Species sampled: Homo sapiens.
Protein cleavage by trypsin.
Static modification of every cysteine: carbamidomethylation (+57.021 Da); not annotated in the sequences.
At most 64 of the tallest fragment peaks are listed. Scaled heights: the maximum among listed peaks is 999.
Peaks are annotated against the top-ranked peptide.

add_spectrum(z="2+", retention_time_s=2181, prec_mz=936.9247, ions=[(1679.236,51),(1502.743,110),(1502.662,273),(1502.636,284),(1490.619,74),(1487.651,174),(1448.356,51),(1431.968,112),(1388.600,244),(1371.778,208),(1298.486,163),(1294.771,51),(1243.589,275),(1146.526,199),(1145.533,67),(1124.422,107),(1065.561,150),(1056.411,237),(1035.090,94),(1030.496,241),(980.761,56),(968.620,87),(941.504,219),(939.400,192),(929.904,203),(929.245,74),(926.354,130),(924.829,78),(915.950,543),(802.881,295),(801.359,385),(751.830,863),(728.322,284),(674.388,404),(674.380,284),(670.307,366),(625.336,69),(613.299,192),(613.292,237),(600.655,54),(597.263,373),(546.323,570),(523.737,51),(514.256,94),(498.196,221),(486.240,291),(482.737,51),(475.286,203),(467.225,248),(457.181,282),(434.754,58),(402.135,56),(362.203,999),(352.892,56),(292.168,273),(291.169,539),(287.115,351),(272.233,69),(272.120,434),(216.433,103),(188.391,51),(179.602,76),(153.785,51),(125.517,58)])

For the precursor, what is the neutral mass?
1871.835 Da, the result of (m/z minus 1.00728) times 2.

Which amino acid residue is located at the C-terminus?
Lysine, i.e. K.

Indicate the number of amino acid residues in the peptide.
Length: 17 residues.

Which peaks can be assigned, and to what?
  291.17 y3 +SGK
  362.20 y4 +A
  475.29 y5 +L
  546.32 y6 +A
  674.38 y7 +Q
  1030.50 y9 +LY[Phospho]
  1145.53 y10 +D
  1388.60 y12 +QD
  1502.66 y13 +N
  751.83 y13++
  801.36 y14++ +V
  272.12 b3 +GDV
  613.29 b6 +VNQ
  728.32 b7 +D
  467.23 b5-H2O
  939.40 b9-NH3

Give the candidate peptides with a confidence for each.
GDVVNQDDLY[Phospho]QALASGK [very strong]

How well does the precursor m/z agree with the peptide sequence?
Using the theoretical m/z of 936.9224, one obtains an error of +2.5 ppm.

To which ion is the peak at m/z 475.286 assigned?
The peak at m/z 475.286 comes from y5, that is, the last 5 residues (LASGK), charge 1+.

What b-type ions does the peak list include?
b3, b6 and b7.